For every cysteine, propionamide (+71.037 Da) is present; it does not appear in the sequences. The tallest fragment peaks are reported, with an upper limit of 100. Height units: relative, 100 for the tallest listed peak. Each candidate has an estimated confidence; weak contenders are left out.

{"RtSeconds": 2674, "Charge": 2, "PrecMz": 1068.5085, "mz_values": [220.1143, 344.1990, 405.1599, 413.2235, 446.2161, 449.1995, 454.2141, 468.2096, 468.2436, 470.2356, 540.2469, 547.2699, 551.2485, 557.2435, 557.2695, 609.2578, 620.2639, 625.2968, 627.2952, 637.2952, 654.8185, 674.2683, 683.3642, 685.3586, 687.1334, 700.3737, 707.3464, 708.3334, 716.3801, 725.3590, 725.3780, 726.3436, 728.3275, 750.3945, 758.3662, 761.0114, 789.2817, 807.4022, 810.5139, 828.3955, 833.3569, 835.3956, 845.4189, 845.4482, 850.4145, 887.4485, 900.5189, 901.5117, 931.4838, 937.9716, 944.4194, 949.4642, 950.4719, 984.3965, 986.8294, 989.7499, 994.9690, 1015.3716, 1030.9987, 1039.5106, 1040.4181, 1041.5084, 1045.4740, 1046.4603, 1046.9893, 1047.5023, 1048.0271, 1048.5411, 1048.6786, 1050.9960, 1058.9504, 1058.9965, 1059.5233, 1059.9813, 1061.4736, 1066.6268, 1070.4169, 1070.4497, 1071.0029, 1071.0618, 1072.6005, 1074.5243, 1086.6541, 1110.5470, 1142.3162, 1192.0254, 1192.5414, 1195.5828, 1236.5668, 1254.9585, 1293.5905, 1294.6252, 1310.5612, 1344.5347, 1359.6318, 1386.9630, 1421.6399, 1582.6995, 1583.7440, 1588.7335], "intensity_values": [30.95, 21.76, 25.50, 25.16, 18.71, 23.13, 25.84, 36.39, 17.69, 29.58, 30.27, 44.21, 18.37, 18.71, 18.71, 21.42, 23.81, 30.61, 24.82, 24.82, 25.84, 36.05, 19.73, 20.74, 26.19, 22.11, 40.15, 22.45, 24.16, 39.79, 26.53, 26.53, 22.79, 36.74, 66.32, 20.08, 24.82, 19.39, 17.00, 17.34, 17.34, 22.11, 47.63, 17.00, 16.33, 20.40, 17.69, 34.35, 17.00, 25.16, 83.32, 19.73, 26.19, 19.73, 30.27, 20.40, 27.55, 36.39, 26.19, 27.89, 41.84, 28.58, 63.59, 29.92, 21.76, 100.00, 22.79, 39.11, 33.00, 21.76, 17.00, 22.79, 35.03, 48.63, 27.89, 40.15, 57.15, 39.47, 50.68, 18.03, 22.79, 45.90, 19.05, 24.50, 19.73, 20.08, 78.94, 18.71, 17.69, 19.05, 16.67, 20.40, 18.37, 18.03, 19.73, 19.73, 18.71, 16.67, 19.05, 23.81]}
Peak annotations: {"y3": 446.2161, "y4": 547.2699, "b7-H2O": 625.2968, "b8-NH3": 725.3590, "y6": 758.3662, "y8": 944.4194, "y19-H2O^2": 1030.9987, "y9": 1045.4740, "p-H2O^2": 1059.5233, "p-NH3^2": 1059.9813, "b11-NH3": 1074.5243, "y10": 1192.5414, "y11": 1293.5905}
Top candidate: GPSRASSVTTFTGEPNTCPR
Confidence: probable
Mods: only the fixed ones | Calculated mass: 2135.0066 Da | Share of listed intensity explained: 21% | Taxon: Homo sapiens | Precursor neutral mass: 2135.002 Da | Residues whose order the peaks leave open: G1-T9, G13-E14, P15-N16, C18-R20

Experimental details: Derived from Homo sapiens. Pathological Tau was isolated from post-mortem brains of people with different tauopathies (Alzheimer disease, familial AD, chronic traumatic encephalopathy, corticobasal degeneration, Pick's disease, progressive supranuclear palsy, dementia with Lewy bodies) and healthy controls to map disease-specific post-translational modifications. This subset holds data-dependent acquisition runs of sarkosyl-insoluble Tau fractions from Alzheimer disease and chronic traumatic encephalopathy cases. Sample conditions: material: cerebral cortex; clinical group: Alzheimer disease; extract: sarkosyl-insoluble fraction. Enzyme used for proteolysis: trypsin. The instrument used was timsTOF Pro.